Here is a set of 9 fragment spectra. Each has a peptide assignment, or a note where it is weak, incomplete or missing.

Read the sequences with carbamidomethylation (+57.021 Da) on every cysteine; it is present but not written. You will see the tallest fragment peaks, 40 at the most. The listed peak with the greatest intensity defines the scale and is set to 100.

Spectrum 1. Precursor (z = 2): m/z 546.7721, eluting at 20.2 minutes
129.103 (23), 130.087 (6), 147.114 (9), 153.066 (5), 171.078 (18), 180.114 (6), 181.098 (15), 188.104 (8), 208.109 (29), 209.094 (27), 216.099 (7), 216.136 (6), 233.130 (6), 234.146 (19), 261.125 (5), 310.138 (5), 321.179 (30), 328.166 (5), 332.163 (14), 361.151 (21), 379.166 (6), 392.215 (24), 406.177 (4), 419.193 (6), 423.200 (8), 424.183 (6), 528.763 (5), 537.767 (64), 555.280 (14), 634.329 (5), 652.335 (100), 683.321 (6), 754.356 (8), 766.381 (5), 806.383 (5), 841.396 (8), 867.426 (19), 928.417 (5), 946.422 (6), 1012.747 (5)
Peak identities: 147.11 (y1 +K), 234.15 (y2 +S), 321.18 (y3 +S), 392.22 (y4 +A), 555.28 (y5 +Y), 652.34 (y6 +P), 766.38 (y7 +N), 867.43 (y8 +T), 129.10 (y1-H2O), 130.09 (y1-NH3), 216.14 (y2-H2O), 634.33 (y6-H2O), 208.11 (b2-H2O), 209.09 (b2-NH3), 310.14 (b3-NH3), 423.20 (b4-H2O), 424.18 (b4-NH3), 683.32 (b6-H2O), 754.36 (b7-H2O), 841.40 (b8-H2O), 928.42 (b9-H2O), 537.77 (p-H2O²⁺), 188.10 (int(TN-CO)), 216.10 (int(TN)), 233.13 (int(PY-CO)), 261.13 (int(PY)), 332.16 (int(PYA)), 419.19 (int(PYAS))
Best match: QPTNPYASSK
P(correct): 99%

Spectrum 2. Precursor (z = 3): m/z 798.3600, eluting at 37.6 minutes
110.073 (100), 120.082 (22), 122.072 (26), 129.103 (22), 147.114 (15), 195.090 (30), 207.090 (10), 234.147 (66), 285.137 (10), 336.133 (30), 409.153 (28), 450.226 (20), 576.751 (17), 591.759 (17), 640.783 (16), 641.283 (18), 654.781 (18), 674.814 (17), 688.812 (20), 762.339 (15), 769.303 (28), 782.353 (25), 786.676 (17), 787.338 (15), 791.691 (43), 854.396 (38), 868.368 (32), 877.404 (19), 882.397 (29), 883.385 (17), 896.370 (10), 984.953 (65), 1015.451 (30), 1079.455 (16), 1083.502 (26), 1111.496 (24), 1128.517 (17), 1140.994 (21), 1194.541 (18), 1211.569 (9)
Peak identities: 147.11 (y1 +K), 234.15 (y2 +S), 450.23 (y4 +SE), 854.40 (y8), 1083.50 (y10 +TQ), 1211.57 (y11 +Q), 674.81 (y12²⁺ +H), 591.76 (b11²⁺), 129.10 (y1-H2O), 1194.54 (y11-NH3), 110.07 (immonium H), 120.08 (immonium F)
Best match: [Acetyl]-HGESGSMAVFHQTQGPSYSESK
P(correct): 90%

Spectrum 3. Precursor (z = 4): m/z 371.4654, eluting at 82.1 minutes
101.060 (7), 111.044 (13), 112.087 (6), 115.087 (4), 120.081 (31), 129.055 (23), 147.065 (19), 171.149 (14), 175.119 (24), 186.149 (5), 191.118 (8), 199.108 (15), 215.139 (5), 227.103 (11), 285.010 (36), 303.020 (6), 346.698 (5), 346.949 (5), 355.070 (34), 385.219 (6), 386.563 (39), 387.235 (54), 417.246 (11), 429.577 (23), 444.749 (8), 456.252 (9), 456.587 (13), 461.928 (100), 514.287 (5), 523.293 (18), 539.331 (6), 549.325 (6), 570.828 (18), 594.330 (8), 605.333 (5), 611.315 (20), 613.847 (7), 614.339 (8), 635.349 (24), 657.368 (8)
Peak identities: 175.12 (y1 +R), 417.25 (y3 +IE), 387.24 (y6²⁺ +VTR), 444.75 (y7²⁺ +D), 386.56 (y9³⁺ +IR), 429.58 (y10³⁺ +E), 461.93 (y11³⁺ +P), 346.70 (y11⁴⁺), 657.37 (y5-NH3), 514.29 (y8-NH3²⁺), 570.83 (y9-NH3²⁺), 635.35 (y10-NH3²⁺), 199.11 (int(PE-CO)), 227.10 (int(PE)), 385.22 (int(IRD)), 611.32 (int(PEIRD)), 112.09 (immonium R-NH3), 346.95 (y11⁴⁺ M+1)
Best match: VPEIRDVTRIER
P(correct): 99%

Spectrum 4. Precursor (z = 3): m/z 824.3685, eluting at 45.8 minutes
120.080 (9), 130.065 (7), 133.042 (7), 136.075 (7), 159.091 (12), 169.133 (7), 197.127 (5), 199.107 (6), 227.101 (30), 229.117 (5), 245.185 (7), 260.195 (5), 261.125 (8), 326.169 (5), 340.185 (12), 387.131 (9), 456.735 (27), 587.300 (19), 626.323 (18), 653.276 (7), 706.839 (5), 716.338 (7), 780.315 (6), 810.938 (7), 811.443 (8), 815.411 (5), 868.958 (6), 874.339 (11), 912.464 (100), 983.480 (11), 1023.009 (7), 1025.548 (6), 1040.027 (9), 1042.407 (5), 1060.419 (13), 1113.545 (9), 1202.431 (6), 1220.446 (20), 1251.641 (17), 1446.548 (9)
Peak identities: 260.20 (y2 +LK), 587.30 (y5 +PDD), 716.34 (y6 +E), 815.41 (y7 +V), 912.46 (y8 +P), 456.74 (y8²⁺), 1025.55 (y9 +I), 1251.64 (y11 +PE), 626.32 (y11²⁺), 229.12 (b2 +LD), 874.34 (b9), 1060.42 (b10 +W), 1220.45 (b11 +C), 1446.55 (b13 +PE), 1042.41 (b10-H2O), 1202.43 (b11-H2O), 169.13 (int(PV-CO)), 197.13 (int(PV)), 199.11 (int(PE-CO)), 227.10 (int(PE)), 326.17 (int(PVE)), 340.19 (int(PEI)), 387.13 (int(CPE)), 653.28 (int(PVEPDD)), 133.04 (immonium C(cam)), 159.09 (immonium W)
Best match: LDSEEGDGAWCPEIPVEPDDLK
P(correct): 90%

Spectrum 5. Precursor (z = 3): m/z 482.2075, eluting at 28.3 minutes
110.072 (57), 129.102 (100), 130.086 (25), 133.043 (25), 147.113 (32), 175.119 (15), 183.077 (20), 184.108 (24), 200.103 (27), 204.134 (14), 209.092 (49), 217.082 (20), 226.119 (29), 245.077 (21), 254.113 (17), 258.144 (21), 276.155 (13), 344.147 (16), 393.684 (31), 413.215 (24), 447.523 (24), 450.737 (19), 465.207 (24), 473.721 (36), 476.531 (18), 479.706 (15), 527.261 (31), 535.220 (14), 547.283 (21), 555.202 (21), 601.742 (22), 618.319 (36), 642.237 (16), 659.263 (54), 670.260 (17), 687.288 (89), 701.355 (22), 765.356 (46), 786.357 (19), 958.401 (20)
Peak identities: 147.11 (y1 +K), 276.16 (y2 +E), 413.22 (y3 +H), 527.26 (y4 +N), 687.29 (y5 +C), 344.15 (y5²⁺), 786.36 (y6 +V), 393.68 (y6²⁺), 958.40 (y8 +GD), 479.71 (y8²⁺), 601.74 (y10²⁺ +DE), 659.26 (b6), 129.10 (y1-H2O), 130.09 (y1-NH3), 258.14 (y2-H2O), 670.26 (y5-NH3), 535.22 (y9-H2O²⁺), 226.12 (b2-NH3), 642.24 (b6-NH3), 476.53 (p-NH3³⁺), 217.08 (int(DE-CO)), 245.08 (int(DE)), 110.07 (immonium H), 133.04 (immonium C(cam))
Best match: NKDEGDVCNHEK
P(correct): 99%

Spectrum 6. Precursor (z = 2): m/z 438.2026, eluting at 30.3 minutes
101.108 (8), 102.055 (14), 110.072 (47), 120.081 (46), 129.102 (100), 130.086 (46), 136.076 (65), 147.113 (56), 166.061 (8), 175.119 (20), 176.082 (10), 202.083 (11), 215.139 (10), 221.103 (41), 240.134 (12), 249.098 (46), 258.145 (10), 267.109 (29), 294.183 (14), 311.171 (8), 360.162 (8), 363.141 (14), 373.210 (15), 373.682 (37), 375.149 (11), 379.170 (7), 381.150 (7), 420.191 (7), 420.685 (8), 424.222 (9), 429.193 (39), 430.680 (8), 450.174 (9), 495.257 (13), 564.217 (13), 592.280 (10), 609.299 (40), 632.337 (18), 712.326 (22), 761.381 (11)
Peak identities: 147.11 (y1 +K), 294.18 (y2 +F), 495.26 (y4 +SN), 609.30 (y5 +N), 373.68 (y6²⁺ +H), 267.11 (b2 +EH), 381.15 (b3 +N), 129.10 (y1-H2O), 130.09 (y1-NH3), 249.10 (b2-H2O), 363.14 (b3-H2O), 450.17 (b4-H2O), 564.22 (b5-H2O), 102.06 (a1), 429.19 (p-H2O²⁺), 202.08 (int(NS)), 101.11 (immonium K), 110.07 (immonium H), 120.08 (immonium F)
Best match: EHNSNFK
P(correct): 99%

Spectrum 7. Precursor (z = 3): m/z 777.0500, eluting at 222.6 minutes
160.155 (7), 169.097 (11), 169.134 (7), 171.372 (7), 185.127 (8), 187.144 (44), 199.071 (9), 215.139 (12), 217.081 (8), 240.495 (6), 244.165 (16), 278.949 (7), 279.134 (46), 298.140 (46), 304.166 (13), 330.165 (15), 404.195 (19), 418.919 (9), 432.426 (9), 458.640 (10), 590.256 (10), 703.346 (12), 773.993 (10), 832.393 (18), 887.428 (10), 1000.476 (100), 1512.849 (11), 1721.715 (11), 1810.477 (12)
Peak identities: 244.17 (y2 +PK), 404.20 (y3 +C), 590.26 (y5 +AD), 703.35 (y6 +L), 832.39 (y7 +E), 1000.48 (y9 +PA), 215.14 (b2 +TL), 330.17 (b3 +D), 187.14 (a2), 169.10 (int(PA)), 185.13 (int(LA)), 199.07 (int(SE-H2O)), 217.08 (int(SE)), 298.14 (int(PAE))
Best match: TLDLSNNQLSEIPAELADCPK picked at isotope +1
P(correct): 80%
Not ruled out: something else (20%)

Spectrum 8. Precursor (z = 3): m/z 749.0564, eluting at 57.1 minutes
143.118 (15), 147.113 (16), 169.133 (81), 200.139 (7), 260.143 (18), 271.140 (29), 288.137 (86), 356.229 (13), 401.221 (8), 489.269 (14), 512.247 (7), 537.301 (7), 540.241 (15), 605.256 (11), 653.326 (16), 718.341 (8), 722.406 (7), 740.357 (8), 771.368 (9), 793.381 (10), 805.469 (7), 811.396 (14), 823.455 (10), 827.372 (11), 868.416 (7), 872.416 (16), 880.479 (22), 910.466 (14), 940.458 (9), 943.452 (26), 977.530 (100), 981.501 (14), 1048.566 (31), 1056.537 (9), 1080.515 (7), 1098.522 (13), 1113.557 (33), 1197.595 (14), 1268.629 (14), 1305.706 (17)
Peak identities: 147.11 (y1 +K), 722.41 (y6), 823.46 (y7 +T), 880.48 (y8 +G), 977.53 (y9 +P), 489.27 (y9²⁺), 1048.57 (y10 +A), 1305.71 (y13 +SAV), 288.14 (b2 +[Carbamyl]-LM), 401.22 (b3 +I), 827.37 (b7), 940.46 (b8 +I), 1098.52 (b10 +SA), 1197.60 (b11 +V), 1268.63 (b12 +A), 1080.52 (b10-H2O), 260.14 (a2), 605.26 (int(PGTFSD))
Best match: [Carbamyl]-LMISDSHISAVAPGTFSDLIK
P(correct): 99%

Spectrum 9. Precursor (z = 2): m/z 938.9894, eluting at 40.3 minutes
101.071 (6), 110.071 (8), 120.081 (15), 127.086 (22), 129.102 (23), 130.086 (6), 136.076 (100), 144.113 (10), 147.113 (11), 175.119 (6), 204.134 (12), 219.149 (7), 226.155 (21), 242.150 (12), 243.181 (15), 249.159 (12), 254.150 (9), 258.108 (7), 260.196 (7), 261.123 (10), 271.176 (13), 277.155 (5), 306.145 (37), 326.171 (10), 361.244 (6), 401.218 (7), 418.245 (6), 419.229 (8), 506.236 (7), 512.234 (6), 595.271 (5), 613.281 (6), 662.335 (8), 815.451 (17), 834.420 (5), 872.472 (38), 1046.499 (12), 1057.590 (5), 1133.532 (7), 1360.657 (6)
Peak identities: 147.11 (y1 +K), 260.20 (y2 +I), 834.42 (y7), 1046.50 (y9 +PD), 1133.53 (y10 +S), 271.18 (b2 +[Carbamyl]-KV), 418.25 (b3 +F), 129.10 (y1-H2O), 130.09 (y1-NH3), 254.15 (b2-NH3), 401.22 (b3-NH3), 144.11 (a1), 243.18 (a2), 101.07 (immonium Q), 120.08 (immonium F)
Best match: [Carbamyl]-KVFVGGLSPDTSEEQIK
P(correct): 98%

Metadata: Sample origin: Homo sapiens. Cleaved with trypsin. Fragmentation | HCD.